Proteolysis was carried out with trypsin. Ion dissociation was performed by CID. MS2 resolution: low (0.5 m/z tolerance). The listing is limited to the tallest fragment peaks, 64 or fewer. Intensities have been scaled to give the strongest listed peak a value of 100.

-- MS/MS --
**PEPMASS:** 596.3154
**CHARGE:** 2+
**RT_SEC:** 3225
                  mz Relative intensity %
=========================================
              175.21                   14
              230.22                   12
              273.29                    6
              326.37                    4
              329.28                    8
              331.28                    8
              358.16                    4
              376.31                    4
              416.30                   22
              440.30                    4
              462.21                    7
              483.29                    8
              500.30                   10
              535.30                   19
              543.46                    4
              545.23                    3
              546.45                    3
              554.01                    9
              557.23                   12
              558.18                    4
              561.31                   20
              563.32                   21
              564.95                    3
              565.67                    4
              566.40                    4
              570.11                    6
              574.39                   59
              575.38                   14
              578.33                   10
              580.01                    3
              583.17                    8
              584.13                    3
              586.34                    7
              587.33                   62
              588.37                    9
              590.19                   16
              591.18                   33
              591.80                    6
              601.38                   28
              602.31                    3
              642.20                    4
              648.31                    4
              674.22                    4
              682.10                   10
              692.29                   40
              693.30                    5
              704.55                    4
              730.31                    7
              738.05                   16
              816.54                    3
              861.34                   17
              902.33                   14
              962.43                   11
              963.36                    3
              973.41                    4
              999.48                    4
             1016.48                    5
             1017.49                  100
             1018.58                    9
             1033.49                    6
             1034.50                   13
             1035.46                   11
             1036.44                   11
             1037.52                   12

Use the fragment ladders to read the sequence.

Taking the precursor at m/z 596.3154 with its charge of 2+, we get a neutral mass of 1190.616 Da.

The y ladder begins at 19.018 (water plus a proton) and is read from the C-terminus:
y1 175.21: +156.19 = R
y? 500.30: +325.09 = a gap (residues unknown)
y? 601.38: +101.08 = T
y? 730.31: +128.93 = E
y? 861.34: +131.03 = M
What is left from the last y ion to MH+: 330.28 = T with the terminal +229.16

b series (read from the N-terminus; start 1.007, a proton):
b1 331.28: +330.27 = T with the terminal +229.16
b2 462.21: +130.93 = M
b3 591.18: +128.97 = E
b4 692.29: +101.11 = T
b6 902.33: +210.04 = possibly L/I + P (order not shown)
b7 1017.49: +115.16 = D
From the final b ion to the whole peptide (MH+ minus water): 156.12 = R

These steps get as far as (tmt)-TMET<210.04>DR, leaving the gaps open.

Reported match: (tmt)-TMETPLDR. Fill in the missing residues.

PL accounts for the 210.04 gap (calc. 210.137).
Total: 1190.617 Da calculated, 1190.616 Da from the precursor.

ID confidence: 0.99
Interpreted peaks:
175.21	y1
331.28	b1
462.21	b2
483.29	y4-NH3
500.30	y4
563.32	a3
587.33	precursor-H2O++
591.18	b3
601.38	y5
602.31	y5 iso1
674.22	b4-H2O
692.29	b4
693.30	b4 iso1
730.31	y6
861.34	y7
902.33	b6
999.48	b7-H2O
1017.49	b7
1018.58	b7 iso1